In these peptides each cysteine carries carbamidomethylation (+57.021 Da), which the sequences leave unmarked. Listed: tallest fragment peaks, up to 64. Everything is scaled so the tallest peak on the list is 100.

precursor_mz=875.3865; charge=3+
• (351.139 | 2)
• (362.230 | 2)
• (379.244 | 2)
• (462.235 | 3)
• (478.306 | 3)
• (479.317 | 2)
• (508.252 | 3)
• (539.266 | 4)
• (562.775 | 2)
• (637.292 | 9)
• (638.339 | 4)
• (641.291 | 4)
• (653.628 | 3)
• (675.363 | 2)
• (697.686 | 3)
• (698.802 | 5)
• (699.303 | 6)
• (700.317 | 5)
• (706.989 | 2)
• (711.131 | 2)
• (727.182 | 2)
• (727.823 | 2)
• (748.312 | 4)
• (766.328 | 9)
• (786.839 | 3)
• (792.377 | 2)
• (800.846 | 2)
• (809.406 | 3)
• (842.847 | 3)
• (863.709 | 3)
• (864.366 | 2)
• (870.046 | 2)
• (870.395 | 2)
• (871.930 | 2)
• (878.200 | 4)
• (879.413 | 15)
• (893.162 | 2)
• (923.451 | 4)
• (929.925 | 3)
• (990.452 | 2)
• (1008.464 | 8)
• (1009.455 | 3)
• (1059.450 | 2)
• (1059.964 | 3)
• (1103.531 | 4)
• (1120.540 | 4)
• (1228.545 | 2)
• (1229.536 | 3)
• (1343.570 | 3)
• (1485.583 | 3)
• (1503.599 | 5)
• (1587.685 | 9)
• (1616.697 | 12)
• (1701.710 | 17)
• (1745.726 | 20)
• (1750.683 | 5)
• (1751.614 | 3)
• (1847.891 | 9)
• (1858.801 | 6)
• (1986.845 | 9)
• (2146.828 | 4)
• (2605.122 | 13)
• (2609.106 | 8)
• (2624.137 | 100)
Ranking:
#1 KLHVCGNNPTCDGYEIEEGEFR (confidence 99%)
PTMs: only the fixed ones | Elemental formula: C110H166N32O39S2 | Theoretical neutral mass: 2623.1431 Da | Mass error: -2.1 ppm | Explained intensity: 71% | Bonds covered: 13 of 21 | Protein's organism: Escherichia coli | Precursor neutral mass: 2623.138 Da | Order not fixed by the main ion series: K1-H3, G6-N7, P9-T10, G13-Y14, G19-R22
Ions assigned: b3 (379.244), b8++ (462.235), b4 (478.306), y4 (508.252), y5 (637.292), b5 (638.339), b11++ (641.291), b12++ (698.802), b12++ isotope (699.303), y6-H2O (748.312), y6 (766.328), b7-NH3 (792.377), b7 (809.406), y14-NH3++ (842.847), b15-H2O++ (864.366), y7 (879.413), b8 (923.451), b16++ (929.925), y8-H2O (990.452), y8 (1008.464), b10-H2O (1103.531), y10 (1228.545), y11 (1343.570), y12-H2O (1485.583), y12 (1503.599), b14 (1616.697), y14 (1701.710), b15 (1745.726), b16 (1858.801), y17 (1986.845), y18 (2146.828), precursor (2624.137)

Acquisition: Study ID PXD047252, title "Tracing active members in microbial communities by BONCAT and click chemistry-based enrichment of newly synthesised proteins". The study's record names Saccharomyces cerevisiae and Escherichia coli str. K-12 substr. W3110. Enzymatic digestion was performed using trypsin. The data come from Bruker Daltonics timsTOF series.